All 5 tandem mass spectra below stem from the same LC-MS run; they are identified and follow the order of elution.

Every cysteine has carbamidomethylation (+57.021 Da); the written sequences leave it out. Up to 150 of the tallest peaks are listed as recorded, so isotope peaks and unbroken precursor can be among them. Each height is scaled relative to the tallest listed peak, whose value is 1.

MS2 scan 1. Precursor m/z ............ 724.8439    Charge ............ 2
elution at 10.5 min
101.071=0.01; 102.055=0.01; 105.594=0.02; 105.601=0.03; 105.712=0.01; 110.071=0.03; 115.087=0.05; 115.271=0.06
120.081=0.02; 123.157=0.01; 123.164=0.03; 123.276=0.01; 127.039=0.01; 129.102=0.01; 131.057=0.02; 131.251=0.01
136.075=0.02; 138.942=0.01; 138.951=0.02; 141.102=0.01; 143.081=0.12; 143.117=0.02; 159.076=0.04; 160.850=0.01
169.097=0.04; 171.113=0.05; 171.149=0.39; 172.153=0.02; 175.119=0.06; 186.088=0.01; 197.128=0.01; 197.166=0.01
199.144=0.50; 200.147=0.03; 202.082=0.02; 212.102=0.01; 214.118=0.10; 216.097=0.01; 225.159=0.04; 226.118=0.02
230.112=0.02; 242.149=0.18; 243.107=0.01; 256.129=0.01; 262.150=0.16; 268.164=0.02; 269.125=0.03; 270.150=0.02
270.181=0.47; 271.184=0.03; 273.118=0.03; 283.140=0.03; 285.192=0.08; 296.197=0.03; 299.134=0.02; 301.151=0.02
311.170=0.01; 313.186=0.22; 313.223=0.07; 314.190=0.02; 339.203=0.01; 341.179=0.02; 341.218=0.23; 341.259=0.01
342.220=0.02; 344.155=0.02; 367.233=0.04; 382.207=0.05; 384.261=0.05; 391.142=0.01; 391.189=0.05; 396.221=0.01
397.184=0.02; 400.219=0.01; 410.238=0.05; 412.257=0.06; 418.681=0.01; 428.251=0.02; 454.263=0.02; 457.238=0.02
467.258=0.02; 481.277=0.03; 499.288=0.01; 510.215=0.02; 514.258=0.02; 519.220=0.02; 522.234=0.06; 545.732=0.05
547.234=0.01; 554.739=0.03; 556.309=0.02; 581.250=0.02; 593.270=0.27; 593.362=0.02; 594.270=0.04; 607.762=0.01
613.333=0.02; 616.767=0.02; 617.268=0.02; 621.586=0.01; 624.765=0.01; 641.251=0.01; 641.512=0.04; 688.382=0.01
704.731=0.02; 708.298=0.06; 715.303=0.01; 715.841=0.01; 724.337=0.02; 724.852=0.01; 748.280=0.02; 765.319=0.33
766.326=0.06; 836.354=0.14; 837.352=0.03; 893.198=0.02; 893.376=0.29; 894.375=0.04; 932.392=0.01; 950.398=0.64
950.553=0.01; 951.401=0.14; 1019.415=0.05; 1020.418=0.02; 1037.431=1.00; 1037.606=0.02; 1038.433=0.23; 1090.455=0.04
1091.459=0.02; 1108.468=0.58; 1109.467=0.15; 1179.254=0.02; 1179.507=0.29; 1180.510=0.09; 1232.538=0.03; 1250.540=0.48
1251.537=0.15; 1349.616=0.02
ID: VVAAASGGAGDAMESR
Estimated confidence: 0.99
Backbone bonds with an ion: 15 of 15 | Protein: Atlastin GTPase 3 (ATL3, A0A8C0MPZ3) | Residues: 7-22
Fragment assignments: [(102.055, "immonium E"), (115.087, "int AA-CO"), (143.081, "int AA"), (143.117, "int VA-CO"), (159.076, "int AS"), (171.113, "int VA"), (171.149, "a2"), (172.153, "a2 isotope"), (175.119, "y1"), (186.088, "int GGA"), (199.144, "b2"), (200.147, "b2 isotope"), (202.082, "int SGG"), (212.102, "int AAS-H2O"), (214.118, "int AAA"), (216.097, "int ASG"), (230.112, "int AAS"), (242.149, "int VAA"), (243.107, "int GGAG"), (262.150, "y2"), (270.181, "b3"), (271.184, "b3 isotope"), (273.118, "int ASGG"), (301.151, "int AAAS"), (313.186, "int VAAA"), (313.223, "a4"), (314.190, "int VAAA isotope"), (341.218, "b4"), (342.220, "b4 isotope"), (384.261, "a5"), (391.189, "y3"), (412.257, "b5"), (418.681, "y8++"), (481.277, "b6-H2O"), (499.288, "b6"), (510.215, "y11-H2O++"), (519.220, "y11++"), (522.234, "y4"), (545.732, "y12-H2O++"), (554.739, "y12++"), (556.309, "b7"), (581.250, "y13-H2O++"), (593.270, "y5"), (594.270, "y5 isotope"), (613.333, "b8"), (616.767, "y14-H2O++"), (617.268, "y14-NH3++"), (708.298, "y6"), (715.841, "prec-H2O++"), (765.319, "y7"), (766.326, "y7 isotope"), (836.354, "y8"), (837.352, "y8 isotope"), (893.376, "y9"), (894.375, "y9 isotope"), (932.392, "y10-H2O"), (950.398, "y10"), (951.401, "y10 isotope"), (1019.415, "y11-H2O"), (1020.418, "y11-H2O isotope"), (1037.431, "y11"), (1038.433, "y11 isotope"), (1090.455, "y12-H2O"), (1091.459, "y12-H2O isotope"), (1108.468, "y12"), (1109.467, "y12 isotope"), (1179.507, "y13"), (1180.510, "y13 isotope"), (1232.538, "y14-H2O"), (1250.540, "y14"), (1251.537, "y14 isotope"), (1349.616, "y15")]

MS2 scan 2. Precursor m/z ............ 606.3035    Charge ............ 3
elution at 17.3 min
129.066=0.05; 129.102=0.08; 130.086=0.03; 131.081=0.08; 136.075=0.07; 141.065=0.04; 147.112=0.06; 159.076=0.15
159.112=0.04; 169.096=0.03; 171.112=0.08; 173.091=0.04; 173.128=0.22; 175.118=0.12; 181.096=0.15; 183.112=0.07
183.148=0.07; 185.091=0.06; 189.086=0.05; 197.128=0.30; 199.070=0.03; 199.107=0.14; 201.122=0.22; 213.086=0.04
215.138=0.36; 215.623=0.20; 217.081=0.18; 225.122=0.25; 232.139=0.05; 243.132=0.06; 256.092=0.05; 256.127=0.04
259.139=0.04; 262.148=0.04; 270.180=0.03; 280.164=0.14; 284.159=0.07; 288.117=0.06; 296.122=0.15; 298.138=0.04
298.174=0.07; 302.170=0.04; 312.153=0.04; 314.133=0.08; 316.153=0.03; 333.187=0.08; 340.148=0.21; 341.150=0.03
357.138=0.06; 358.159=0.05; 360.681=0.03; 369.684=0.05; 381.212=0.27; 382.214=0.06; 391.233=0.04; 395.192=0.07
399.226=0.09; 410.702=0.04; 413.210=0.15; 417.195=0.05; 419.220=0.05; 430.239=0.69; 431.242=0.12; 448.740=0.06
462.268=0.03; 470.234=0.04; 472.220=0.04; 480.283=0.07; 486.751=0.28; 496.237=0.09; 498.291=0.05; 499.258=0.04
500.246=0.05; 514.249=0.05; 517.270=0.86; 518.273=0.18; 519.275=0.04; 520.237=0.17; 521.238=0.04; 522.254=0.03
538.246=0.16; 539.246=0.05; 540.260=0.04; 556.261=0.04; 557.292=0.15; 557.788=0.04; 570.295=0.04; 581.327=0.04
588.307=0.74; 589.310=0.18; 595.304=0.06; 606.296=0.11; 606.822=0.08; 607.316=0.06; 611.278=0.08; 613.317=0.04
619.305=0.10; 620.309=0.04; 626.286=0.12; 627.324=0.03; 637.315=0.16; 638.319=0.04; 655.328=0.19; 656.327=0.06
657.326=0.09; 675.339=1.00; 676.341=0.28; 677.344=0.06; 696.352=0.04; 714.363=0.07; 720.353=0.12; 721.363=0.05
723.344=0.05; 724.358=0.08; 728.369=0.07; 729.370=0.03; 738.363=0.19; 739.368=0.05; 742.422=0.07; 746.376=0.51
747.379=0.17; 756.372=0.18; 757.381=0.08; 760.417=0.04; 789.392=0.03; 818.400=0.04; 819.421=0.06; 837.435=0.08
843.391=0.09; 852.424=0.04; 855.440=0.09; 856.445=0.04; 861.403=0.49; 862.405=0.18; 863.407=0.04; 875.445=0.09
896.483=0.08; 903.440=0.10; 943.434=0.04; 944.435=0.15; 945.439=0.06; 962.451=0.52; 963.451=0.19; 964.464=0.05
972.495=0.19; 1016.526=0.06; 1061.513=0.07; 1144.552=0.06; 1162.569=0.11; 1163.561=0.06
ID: ELDPTVTVTDASASPASR
Estimated confidence: 0.99
Backbone bonds with an ion: 15 of 17
Fragment assignments: [(131.081, "int AS-CO"), (141.065, "int AS-H2O"), (159.076, "int AS"), (169.096, "int PA"), (171.112, "int PT-CO"), (173.128, "int TV-CO"), (175.118, "y1"), (181.096, "int PT-H2O"), (183.112, "int TV-H2O"), (185.091, "int SP"), (189.086, "int TD-CO"), (199.070, "int TD-H2O"), (199.107, "int PT"), (201.122, "int TV"), (213.086, "int DP"), (215.138, "a2"), (215.623, "y4++"), (217.081, "int TD"), (225.122, "b2-H2O"), (243.132, "b2"), (256.127, "int ASP"), (259.139, "y5++"), (262.148, "y2"), (280.164, "int PTV-H2O"), (284.159, "int TVT-H2O"), (288.117, "int TDA"), (296.122, "int DPT-H2O"), (298.174, "int PTV"), (302.170, "int TVT"), (314.133, "int DPT"), (333.187, "y3"), (340.148, "b3-H2O"), (341.150, "b3-H2O isotope"), (358.159, "b3"), (413.210, "y4-NH3"), (417.195, "int TVTD"), (430.239, "y4"), (431.242, "y4 isotope"), (498.291, "int PTVTV"), (499.258, "y5-H2O"), (500.246, "y5-NH3"), (517.270, "y5"), (518.273, "y5 isotope"), (519.275, "y5 2nd isotope"), (522.254, "y11-H2O++"), (538.246, "b5-H2O"), (539.246, "b5-H2O isotope"), (556.261, "b5"), (570.295, "y6-H2O"), (588.307, "y6"), (589.310, "y6 isotope"), (606.296, "prec+++"), (637.315, "b6-H2O"), (638.319, "b6-H2O isotope"), (655.328, "b6"), (656.327, "b6 isotope"), (657.326, "y7-H2O"), (675.339, "y7"), (676.341, "y7 isotope"), (677.344, "y7 2nd isotope"), (728.369, "y8-H2O"), (729.370, "y8-H2O isotope"), (738.363, "b7-H2O"), (739.368, "b7-H2O isotope"), (746.376, "y8"), (747.379, "y8 isotope"), (756.372, "b7"), (757.381, "b7 isotope"), (837.435, "b8-H2O"), (843.391, "y9-H2O"), (855.440, "b8"), (856.445, "b8 isotope"), (861.403, "y9"), (862.405, "y9 isotope"), (863.407, "y9 2nd isotope"), (944.435, "y10-H2O"), (945.439, "y10-H2O isotope"), (962.451, "y10"), (963.451, "y10 isotope"), (1061.513, "y11"), (1144.552, "y12-H2O"), (1162.569, "y12")]

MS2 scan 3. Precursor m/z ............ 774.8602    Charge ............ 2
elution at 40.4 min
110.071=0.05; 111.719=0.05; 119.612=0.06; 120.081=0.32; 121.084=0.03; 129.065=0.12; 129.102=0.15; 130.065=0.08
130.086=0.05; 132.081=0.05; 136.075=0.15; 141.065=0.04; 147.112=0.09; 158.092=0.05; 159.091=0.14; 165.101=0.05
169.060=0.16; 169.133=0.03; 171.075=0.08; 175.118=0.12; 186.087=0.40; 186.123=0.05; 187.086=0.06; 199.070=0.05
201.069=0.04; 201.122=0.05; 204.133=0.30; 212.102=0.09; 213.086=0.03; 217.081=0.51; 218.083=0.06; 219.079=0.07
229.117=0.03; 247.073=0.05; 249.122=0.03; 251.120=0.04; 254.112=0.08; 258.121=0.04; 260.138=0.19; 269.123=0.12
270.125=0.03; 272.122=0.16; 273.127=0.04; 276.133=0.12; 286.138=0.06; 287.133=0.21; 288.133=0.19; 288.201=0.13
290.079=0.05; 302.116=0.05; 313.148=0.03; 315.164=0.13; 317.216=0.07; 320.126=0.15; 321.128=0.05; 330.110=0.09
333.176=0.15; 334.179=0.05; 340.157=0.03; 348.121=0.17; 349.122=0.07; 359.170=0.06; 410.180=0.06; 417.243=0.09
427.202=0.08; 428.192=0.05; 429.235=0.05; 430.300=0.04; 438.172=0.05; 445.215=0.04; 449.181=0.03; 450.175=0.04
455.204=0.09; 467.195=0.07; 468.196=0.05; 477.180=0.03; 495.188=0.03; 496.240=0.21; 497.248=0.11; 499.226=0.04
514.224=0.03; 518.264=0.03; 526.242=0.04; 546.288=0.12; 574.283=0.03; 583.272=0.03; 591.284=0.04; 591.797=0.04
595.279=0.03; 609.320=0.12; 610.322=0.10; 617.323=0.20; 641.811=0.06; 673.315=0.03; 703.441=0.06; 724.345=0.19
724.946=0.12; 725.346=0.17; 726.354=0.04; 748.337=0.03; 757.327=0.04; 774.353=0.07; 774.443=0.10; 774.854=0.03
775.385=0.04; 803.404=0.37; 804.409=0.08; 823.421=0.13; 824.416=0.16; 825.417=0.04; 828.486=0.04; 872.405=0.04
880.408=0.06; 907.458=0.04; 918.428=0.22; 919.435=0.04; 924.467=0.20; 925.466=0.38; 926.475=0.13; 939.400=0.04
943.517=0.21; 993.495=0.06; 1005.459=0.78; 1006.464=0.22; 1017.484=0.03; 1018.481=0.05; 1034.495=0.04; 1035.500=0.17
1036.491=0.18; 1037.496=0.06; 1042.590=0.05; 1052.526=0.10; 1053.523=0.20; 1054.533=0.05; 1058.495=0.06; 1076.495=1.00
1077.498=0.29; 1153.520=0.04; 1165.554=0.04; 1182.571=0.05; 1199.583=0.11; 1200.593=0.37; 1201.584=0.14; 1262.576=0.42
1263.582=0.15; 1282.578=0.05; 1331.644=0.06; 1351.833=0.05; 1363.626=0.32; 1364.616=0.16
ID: GQTWASDWAEELR
Estimated confidence: 0.99
Backbone bonds with an ion: 11 of 12 | Protein: 2-hydroxyacyl-CoA lyase 2 (ILVBL, A0A8C0PC91) | Residues: 411-423
Fragment assignments: [(158.092, "a2"), (159.091, "immonium W"), (169.060, "b2-NH3"), (175.118, "y1"), (186.087, "b2"), (269.123, "b3-H2O"), (270.125, "b3-H2O isotope"), (287.133, "b3"), (288.201, "y2"), (359.170, "int TWA"), (417.243, "y3"), (455.204, "b4-H2O"), (526.242, "b5-H2O"), (546.288, "y4"), (617.323, "y5"), (673.315, "y11-H2O++"), (774.854, "prec++"), (803.404, "y6"), (804.409, "y6 isotope"), (918.428, "y7"), (919.435, "y7 isotope"), (1005.459, "y8"), (1006.464, "y8 isotope"), (1058.495, "y9-H2O"), (1076.495, "y9"), (1077.498, "y9 isotope"), (1262.576, "y10"), (1263.582, "y10 isotope"), (1363.626, "y11")]

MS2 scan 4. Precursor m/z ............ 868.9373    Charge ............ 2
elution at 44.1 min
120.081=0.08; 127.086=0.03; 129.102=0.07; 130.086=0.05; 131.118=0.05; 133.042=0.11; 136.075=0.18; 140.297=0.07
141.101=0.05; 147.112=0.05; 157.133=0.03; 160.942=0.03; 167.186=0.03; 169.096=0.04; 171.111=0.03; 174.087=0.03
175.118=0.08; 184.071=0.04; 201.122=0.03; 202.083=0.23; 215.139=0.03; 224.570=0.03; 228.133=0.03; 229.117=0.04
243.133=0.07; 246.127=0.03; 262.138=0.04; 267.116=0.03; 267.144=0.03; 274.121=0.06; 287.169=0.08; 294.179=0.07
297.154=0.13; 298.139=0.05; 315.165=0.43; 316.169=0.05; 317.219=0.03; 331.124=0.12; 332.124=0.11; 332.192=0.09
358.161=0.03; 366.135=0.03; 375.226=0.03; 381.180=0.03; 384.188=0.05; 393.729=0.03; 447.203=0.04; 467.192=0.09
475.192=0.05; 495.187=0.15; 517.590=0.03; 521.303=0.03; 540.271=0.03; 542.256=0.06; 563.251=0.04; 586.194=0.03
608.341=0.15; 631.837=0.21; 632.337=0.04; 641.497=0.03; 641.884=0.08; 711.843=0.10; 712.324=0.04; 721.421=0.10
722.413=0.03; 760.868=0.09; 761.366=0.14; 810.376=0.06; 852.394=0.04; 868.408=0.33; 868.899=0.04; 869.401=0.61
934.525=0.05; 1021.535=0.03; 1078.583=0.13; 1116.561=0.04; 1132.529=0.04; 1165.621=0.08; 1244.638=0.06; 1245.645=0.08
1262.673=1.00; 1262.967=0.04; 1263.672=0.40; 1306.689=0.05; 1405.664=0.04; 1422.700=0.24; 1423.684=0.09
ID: NSLCPSGSNVISNLFK
Estimated confidence: 0.99
Backbone bonds with an ion: 11 of 15
Fragment assignments: [(120.081, "immonium F"), (129.102, "y1-H2O"), (130.086, "y1-NH3"), (133.042, "immonium C(cam)"), (147.112, "y1"), (174.087, "a2"), (184.071, "b2-H2O"), (201.122, "int SL"), (202.083, "b2"), (228.133, "int NL"), (246.127, "int LC-CO"), (274.121, "int LC"), (287.169, "a3"), (294.179, "y2"), (297.154, "b3-H2O"), (298.139, "b3-NH3"), (315.165, "b3"), (316.169, "b3 isotope"), (447.203, "a4"), (475.192, "b4"), (521.303, "y4"), (542.256, "int PSGSNV"), (608.341, "y5"), (631.837, "y12++"), (632.337, "y12++ isotope"), (711.843, "y13++"), (721.421, "y6"), (934.525, "y8"), (1078.583, "y10"), (1165.621, "y11"), (1244.638, "y12-H2O"), (1245.645, "y12-NH3"), (1262.673, "y12"), (1263.672, "y12 isotope"), (1405.664, "y13-NH3"), (1422.700, "y13")]

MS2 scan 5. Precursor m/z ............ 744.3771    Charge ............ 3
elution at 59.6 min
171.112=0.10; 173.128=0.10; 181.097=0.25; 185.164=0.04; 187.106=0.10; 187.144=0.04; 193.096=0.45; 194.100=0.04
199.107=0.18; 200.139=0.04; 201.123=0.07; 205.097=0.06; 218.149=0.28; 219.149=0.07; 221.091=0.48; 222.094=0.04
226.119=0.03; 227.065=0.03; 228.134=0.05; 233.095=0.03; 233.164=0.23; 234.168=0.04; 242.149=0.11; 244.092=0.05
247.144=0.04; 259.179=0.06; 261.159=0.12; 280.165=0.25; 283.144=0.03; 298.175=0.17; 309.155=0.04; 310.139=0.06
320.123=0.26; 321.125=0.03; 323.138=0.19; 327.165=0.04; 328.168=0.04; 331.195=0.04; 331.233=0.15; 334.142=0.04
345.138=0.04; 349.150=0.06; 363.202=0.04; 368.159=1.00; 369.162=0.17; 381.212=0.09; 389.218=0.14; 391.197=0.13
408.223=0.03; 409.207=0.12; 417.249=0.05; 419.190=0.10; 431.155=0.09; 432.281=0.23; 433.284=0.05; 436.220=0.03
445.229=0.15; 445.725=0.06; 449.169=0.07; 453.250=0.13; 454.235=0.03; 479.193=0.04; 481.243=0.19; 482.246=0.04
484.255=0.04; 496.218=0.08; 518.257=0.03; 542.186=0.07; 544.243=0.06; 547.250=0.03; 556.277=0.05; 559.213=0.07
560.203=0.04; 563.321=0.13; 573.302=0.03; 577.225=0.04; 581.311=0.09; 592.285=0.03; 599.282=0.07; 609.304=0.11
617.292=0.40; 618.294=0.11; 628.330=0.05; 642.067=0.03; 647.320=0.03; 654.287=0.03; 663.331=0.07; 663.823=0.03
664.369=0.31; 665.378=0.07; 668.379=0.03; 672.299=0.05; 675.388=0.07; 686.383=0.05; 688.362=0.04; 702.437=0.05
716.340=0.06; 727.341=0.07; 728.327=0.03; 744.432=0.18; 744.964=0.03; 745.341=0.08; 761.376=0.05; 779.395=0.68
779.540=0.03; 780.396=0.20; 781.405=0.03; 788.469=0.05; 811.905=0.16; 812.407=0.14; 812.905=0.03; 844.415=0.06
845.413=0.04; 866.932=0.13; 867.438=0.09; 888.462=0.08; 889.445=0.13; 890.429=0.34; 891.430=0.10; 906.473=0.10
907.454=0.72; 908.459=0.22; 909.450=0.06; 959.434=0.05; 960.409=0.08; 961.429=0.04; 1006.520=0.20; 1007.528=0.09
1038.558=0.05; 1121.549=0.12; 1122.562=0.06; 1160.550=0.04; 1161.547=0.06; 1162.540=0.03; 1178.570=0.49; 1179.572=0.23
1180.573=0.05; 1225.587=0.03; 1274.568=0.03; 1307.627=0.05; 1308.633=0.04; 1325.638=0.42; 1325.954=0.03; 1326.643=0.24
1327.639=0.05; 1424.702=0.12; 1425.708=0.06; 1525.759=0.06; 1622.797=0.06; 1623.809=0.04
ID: GYFIQPTVFGDVQDTMTIAK
Estimated confidence: 0.99
Backbone bonds with an ion: 17 of 19
Fragment assignments: [(171.112, "int PT-CO"), (181.097, "int PT-H2O"), (193.096, "a2"), (194.100, "a2 isotope"), (199.107, "int PT"), (200.139, "y2-H2O"), (201.123, "y2-NH3"), (205.097, "int FG"), (218.149, "y2"), (219.149, "int VF-CO"), (221.091, "b2"), (222.094, "b2 isotope"), (226.119, "int QP"), (228.134, "int VQ"), (233.095, "int TM"), (233.164, "int FI-CO"), (234.168, "int FI-CO isotope"), (242.149, "int IQ"), (244.092, "int QD"), (247.144, "int VF"), (261.159, "int FI"), (280.165, "int PTV-H2O"), (298.175, "int PTV"), (309.155, "int QPT-H2O"), (320.123, "int FGD"), (321.125, "int FGD isotope"), (327.165, "int QPT"), (331.233, "y3"), (334.142, "int TMT"), (345.138, "int QDT"), (368.159, "b3"), (369.162, "b3 isotope"), (389.218, "int FIQ"), (419.190, "int VFGD"), (432.281, "y4"), (433.284, "y4 isotope"), (445.229, "y8-H2O++"), (449.169, "int DTMT"), (453.250, "a4"), (454.235, "y8++"), (481.243, "b4"), (482.246, "b4 isotope"), (563.321, "y5"), (581.311, "a5"), (609.304, "b5"), (617.292, "int PTVFGD"), (618.294, "int PTVFGD isotope"), (664.369, "y6"), (665.378, "y6 isotope"), (779.395, "y7"), (780.396, "y7 isotope"), (781.405, "y7 2nd isotope"), (811.905, "y15++"), (812.407, "y15++ isotope"), (812.905, "y15++ 2nd isotope"), (866.932, "y16-H2O++"), (867.438, "y16-H2O++ isotope"), (888.462, "b8-H2O"), (889.445, "b8-NH3"), (890.429, "y8-NH3"), (891.430, "y8-NH3 isotope"), (906.473, "b8"), (907.454, "y8"), (908.459, "y8 isotope"), (1006.520, "y9"), (1007.528, "y9 isotope"), (1121.549, "y10"), (1160.550, "y11-H2O"), (1161.547, "y11-NH3"), (1178.570, "y11"), (1179.572, "y11 isotope"), (1180.573, "y11 2nd isotope"), (1225.587, "b11"), (1307.627, "b12-NH3"), (1308.633, "b12-NH3 isotope"), (1325.638, "y12"), (1326.643, "y12 isotope"), (1327.639, "y12 2nd isotope"), (1424.702, "y13"), (1425.708, "y13 isotope"), (1525.759, "y14"), (1622.797, "y15"), (1623.809, "y15 isotope")]

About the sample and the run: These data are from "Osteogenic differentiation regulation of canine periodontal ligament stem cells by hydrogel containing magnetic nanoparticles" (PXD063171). The sample material stems from Canis lupus lupus. The sample: material: periodontal ligament stem cells. Protease for the digest: trypsin. Measurements were performed with Q Exactive as the instrument.